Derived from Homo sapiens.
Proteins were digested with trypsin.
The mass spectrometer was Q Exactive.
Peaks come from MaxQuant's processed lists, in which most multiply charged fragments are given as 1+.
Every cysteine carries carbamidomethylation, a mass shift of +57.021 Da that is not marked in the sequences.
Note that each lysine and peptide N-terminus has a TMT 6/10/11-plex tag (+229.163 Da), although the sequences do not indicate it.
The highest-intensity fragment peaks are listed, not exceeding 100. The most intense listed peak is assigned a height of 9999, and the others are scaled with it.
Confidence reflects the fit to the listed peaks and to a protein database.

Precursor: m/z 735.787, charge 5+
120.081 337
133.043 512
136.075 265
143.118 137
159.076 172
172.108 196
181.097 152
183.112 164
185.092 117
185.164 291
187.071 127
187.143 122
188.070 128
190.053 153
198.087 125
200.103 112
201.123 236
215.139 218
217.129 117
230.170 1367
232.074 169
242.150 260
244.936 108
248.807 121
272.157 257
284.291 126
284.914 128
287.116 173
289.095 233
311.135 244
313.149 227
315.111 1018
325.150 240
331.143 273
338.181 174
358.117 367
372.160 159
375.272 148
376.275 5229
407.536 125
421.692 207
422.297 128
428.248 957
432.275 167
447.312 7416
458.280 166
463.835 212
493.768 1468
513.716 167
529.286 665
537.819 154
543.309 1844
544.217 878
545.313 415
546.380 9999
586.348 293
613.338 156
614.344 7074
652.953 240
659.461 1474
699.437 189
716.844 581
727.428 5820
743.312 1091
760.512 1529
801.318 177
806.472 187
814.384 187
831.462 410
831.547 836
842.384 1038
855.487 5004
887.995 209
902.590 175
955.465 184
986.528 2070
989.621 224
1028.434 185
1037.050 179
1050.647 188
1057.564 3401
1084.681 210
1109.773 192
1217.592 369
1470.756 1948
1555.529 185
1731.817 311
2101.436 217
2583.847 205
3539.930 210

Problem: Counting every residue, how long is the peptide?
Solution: Number of residues: 31.

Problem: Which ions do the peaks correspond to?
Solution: 376.275 [y1+], 447.312 [y2+], 546.380 [y3+], 659.461 [y4+], 760.512 [y5+], 831.547 [y6+], 902.590 [y7+], 989.621 [y8+], 543.309 [b3+], 614.344 [b4+], 727.428 [b5+], 855.487 [b6+], 986.528 [b7+], 1057.564 [b8+], 1217.592 [b9+], 1731.817 [b14+], 1084.681 [y9-H2O+], 586.348 [a4+], 699.437 [a5+], 159.076 [SA internal], 172.108 [QA-CO internal], 183.112 [SL-H2O internal], 187.071 [GE internal], 187.143 [TI-CO internal], 200.103 [QA internal], 201.123 [SL internal], 215.139 [TI internal], 232.074 [AC internal], 242.150 [IQ internal], 272.157 [LSA internal], 289.095 [CQ internal], 315.111 [PGC internal], 331.143 [QMA internal], 428.248 [QVLS internal], 544.217 [PGCTQ internal], 133.043 [immonium C(cam)], 230.170 [whole tag]

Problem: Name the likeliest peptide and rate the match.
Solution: ANQAIQMACQSLGEPGCTQAQVLSAATIVAK, very high, 99%

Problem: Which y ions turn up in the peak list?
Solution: y1, y2, y3, y4, y5, y6, y7 and y8.